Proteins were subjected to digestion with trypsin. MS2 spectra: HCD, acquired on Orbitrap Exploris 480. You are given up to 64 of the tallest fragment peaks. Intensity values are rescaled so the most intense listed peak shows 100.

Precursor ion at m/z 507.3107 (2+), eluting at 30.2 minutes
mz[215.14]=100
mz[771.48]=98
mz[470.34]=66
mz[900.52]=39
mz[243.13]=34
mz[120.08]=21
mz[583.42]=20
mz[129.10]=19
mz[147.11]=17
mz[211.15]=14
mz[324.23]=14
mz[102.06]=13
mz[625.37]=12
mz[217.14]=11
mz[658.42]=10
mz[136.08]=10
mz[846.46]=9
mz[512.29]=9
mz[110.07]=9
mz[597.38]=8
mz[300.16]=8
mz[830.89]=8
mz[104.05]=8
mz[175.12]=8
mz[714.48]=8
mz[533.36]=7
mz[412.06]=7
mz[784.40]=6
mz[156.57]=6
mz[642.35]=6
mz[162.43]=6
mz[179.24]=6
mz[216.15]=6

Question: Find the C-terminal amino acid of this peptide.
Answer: K, that is, lysine.

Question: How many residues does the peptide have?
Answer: 9 residues long.

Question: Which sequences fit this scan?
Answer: LEGMLPLIK
Probability correct: 99%
Could also be: nothing close

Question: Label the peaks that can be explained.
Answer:
102.06 immonium E
104.05 immonium M
129.10 y1-H2O
147.11 y1
211.15 int(LP)
215.14 a2
243.13 b2
300.16 b3
324.23 int(LPL)
470.34 y4
583.42 y5
771.48 y7
900.52 y8

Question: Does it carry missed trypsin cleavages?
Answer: No missed sites.

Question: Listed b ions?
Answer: b2 and b3.